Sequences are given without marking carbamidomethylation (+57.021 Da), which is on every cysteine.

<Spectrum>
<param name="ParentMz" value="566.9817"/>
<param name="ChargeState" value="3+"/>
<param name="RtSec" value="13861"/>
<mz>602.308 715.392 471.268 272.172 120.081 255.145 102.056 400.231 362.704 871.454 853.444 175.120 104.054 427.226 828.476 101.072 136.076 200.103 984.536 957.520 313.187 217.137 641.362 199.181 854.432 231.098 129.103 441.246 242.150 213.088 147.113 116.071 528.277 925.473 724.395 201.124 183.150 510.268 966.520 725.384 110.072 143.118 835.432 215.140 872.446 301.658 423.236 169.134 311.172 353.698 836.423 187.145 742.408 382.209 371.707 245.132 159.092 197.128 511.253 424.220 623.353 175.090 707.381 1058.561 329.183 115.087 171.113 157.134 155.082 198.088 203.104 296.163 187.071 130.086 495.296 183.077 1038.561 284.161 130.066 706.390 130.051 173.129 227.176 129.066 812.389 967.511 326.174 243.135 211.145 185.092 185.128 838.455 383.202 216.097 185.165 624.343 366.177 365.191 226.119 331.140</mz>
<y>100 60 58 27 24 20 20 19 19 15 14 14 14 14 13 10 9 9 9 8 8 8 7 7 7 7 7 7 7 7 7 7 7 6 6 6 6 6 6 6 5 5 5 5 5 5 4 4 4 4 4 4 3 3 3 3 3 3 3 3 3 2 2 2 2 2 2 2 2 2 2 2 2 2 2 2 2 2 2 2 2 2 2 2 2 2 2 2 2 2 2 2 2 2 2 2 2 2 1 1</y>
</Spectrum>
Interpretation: QALQSLTELLMAQPR
Confidence in the match: confident
Also possible: -
PTMs: none
Formula: C73H127N21O23S
Calculated mass: 1697.9134 Da
Share of listed intensity explained: 76%
Backbone bonds with an ion: 13 of 14
Precursor neutral mass: 1697.923 Da
Stretches of unproven order: Q1-A2
Fragment assignments: 175.120 -> y1, 272.172 -> y2, 400.231 -> y3, 471.268 -> y4, 602.308 -> y5, 301.658 -> y5(2+), 715.392 -> y6, 828.476 -> y7, 957.520 -> y8, 1058.561 -> y9, 200.103 -> b2, 313.187 -> b3, 441.246 -> b4, 528.277 -> b5, 641.362 -> b6, 742.408 -> b7, 871.454 -> b8, 984.536 -> b9, 255.145 -> y2-NH3, 383.202 -> y3-NH3, 183.077 -> b2-NH3, 296.163 -> b3-NH3, 423.236 -> b4-H2O, 424.220 -> b4-NH3, 510.268 -> b5-H2O, 511.253 -> b5-NH3, 623.353 -> b6-H2O, 724.395 -> b7-H2O, 725.384 -> b7-NH3, 853.444 -> b8-H2O, 854.432 -> b8-NH3, 966.520 -> b9-H2O, 967.511 -> b9-NH3, 101.072 -> a1, 157.134 -> AL-CO internal, 173.129 -> SL-CO internal, 185.128 -> AL internal, 187.145 -> LT-CO internal, 197.128 -> LT-H2O internal, 198.088 -> QS-H2O internal, 199.181 -> LL-CO internal, 201.124 -> SL internal, 203.104 -> TE-CO internal, 213.088 -> TE-H2O internal, 215.140 -> LT internal, 216.097 -> QS internal, 217.137 -> LM-CO internal, 226.119 -> QP internal, 227.176 -> LL internal, 231.098 -> TE internal, 242.150 -> LQ internal, 243.135 -> EL internal, 245.132 -> LM internal, 311.172 -> LQS-H2O internal, 329.183 -> LQS internal, 102.056 -> imm. E, 104.054 -> imm. M

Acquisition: The sample derives from Homo sapiens. Sample conditions: material: cell line; strain: IGROV1CP. The proteins had been digested by trypsin. The method of fragmentation was HCD.